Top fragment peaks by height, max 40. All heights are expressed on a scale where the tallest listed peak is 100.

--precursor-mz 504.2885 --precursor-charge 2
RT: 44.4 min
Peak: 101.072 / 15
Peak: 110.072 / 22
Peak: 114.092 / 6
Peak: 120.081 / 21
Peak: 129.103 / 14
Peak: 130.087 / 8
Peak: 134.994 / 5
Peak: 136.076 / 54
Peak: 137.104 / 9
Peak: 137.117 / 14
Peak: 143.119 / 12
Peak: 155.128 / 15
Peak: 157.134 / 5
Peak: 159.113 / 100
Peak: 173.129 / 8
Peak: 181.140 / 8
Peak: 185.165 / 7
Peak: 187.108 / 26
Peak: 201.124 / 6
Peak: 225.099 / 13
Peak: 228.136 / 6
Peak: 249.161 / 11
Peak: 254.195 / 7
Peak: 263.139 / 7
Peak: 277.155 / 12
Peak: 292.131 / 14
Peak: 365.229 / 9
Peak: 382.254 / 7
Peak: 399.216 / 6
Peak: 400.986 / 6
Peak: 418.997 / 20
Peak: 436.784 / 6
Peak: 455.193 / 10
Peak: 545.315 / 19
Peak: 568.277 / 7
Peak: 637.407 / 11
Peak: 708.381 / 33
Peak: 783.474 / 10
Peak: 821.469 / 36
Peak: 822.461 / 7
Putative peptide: SVIYYQVK[+8.0142] (prob. 0.99)
Modified residues: a heavy SILAC label on K8
Precursor mass error: +4.5 ppm
Share of listed intensity explained: 65%
Source protein: Dedicator of cytokinesis protein 1 (DOCK1, Q14185)
Protein positions: 480-487
Precursor neutral mass: 1006.562 Da
Fragment ions: 155.128 is y1+, 254.195 is y2+, 382.254 is y3+, 545.315 is y4+, 708.381 is y5+, 821.469 is y6+, 187.108 is b2+, 137.117 is y1-H2O+, 365.229 is y3-NH3+, 159.113 is a2+, 228.136 is internal-QV, 249.161 is internal-IY-CO, 277.155 is internal-IY, 292.131 is internal-YQ, 455.193 is internal-YYQ, 568.277 is internal-IYYQ, 101.072 is imm Q, 136.076 is imm Y

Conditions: Sample species: Homo sapiens. The sample: strain: SNU-16; material: cells; health: stomach cancer; fraction: fraction 6. The enzyme used for digestion was trypsin. MS instrument: Q Exactive | fragmentation: HCD.